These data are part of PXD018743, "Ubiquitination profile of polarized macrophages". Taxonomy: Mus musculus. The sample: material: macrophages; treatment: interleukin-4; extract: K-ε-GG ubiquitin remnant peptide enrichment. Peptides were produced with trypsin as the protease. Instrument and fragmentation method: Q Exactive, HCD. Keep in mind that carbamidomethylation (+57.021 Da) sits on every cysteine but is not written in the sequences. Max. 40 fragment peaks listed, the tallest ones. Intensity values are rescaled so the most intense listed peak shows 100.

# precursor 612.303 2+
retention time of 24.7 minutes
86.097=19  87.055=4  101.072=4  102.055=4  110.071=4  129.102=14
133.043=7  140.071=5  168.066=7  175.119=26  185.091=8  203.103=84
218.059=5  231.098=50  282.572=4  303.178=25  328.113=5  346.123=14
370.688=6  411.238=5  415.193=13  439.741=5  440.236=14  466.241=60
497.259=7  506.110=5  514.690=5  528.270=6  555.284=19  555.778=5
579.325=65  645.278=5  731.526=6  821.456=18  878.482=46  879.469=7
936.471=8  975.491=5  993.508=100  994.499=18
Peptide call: TEDGK[GG]IYQR
Probability correct: 99%
Could also be: none
Modifications: a diglycine remnant of ubiquitin on K5
Formula: C51H82N16O19
Intensity explained: 79%
Bond coverage: 7 of 8
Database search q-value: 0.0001
Protein's organism: Mus musculus
Measured neutral mass: 1222.591 Da
Order taken from the database: T1-E2
Peaks accounted for: [(86.10, "immonium L/I"), (101.07, "immonium Q"), (102.06, "immonium E"), (175.12, "y1+"), (203.10, "a2+"), (231.10, "b2+"), (303.18, "y2+"), (328.11, "b3-H2O+"), (346.12, "b3+"), (370.69, "b6-H2O++"), (411.24, "y5++"), (415.19, "int(DGK[GG])"), (439.74, "y6++"), (466.24, "y3+"), (497.26, "y7++"), (579.33, "y4+"), (645.28, "b5+"), (821.46, "y5+"), (878.48, "y6+"), (975.49, "y7-H2O+"), (993.51, "y7+")]